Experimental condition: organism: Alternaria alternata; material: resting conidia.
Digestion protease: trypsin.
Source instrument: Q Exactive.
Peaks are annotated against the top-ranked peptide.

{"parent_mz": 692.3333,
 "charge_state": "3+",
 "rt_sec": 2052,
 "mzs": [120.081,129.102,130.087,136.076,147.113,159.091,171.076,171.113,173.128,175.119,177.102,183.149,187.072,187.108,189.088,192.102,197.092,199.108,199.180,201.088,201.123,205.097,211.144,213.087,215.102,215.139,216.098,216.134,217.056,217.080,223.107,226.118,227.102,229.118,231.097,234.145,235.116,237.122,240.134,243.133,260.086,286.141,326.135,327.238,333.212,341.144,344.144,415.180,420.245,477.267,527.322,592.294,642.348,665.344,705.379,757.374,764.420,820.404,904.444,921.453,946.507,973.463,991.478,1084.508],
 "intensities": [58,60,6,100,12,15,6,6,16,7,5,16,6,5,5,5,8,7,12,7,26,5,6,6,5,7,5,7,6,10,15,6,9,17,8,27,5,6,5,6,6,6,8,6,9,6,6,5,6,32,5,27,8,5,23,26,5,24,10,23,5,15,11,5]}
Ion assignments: y1 +K (147.11), y2 +S (234.15), y3 +V (333.21), y4 +S (420.25), y5 +G (477.27), y6 +D (592.29), y7 +L (705.38), y8 +D (820.40), y9 +T (921.45), y10 +Y (1084.51), b3 +KVV (327.24), b5 +EA (527.32), b6 +D (642.35), b7 +D (757.37), b8 +F (904.44), b9 +S (991.48), y1-H2O (129.10), y1-NH3 (130.09), y2-H2O (216.13), b2-NH3 (211.14), b9-H2O (973.46), internal AD (187.07), internal SV (187.11), internal EA (201.09), internal VE-CO (201.12), internal VE (229.12), internal DGS (260.09), internal LDG (286.14), internal DLD (344.14), internal VEAD (415.18), immonium F (120.08), immonium Y (136.08)
Sequences that fit:
* KVVEADDFSYTDLDGSVSK 99%
Mods: none
Molecular formula: C90H139N21O35
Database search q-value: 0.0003
Neutral mass: 2073.978 Da
Order not shown by the fragments: K1-V3, E4-A5